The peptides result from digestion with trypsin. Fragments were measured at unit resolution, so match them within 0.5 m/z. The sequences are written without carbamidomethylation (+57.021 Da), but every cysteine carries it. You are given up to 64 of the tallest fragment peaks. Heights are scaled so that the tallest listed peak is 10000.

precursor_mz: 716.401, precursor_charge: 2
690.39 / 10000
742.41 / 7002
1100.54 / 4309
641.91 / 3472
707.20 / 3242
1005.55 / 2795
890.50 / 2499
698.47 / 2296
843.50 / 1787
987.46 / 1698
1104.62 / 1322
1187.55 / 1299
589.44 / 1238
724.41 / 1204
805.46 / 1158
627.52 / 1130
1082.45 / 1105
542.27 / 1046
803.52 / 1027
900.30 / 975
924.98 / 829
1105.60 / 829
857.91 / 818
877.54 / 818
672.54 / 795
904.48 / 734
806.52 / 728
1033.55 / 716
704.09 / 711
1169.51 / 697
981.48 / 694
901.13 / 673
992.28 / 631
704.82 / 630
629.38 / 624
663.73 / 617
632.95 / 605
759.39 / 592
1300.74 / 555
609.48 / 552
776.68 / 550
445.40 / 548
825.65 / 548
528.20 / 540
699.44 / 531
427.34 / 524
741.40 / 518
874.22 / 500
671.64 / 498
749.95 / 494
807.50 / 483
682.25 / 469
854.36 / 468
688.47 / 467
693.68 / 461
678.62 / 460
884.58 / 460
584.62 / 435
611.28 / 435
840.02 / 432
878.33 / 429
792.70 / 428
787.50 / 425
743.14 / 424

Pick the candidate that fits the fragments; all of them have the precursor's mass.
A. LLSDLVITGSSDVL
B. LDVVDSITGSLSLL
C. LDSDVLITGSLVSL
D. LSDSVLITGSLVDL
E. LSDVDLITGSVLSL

B.

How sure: 0.99
Peak assignments: 445.40 is y4, 589.44 is y6, 690.39 is y7, 803.52 is y8, 890.50 is y9, 1005.55 is y10, 1104.62 is y11, 542.27 is b5, 629.38 is b6, 742.41 is b7, 843.50 is b8, 987.46 is b10, 1100.54 is b11, 1187.55 is b12, 611.28 is b6-H2O, 724.41 is b7-H2O, 1169.51 is b12-H2O, 707.20 is parent-H2O++, 1105.60 is y11 M+1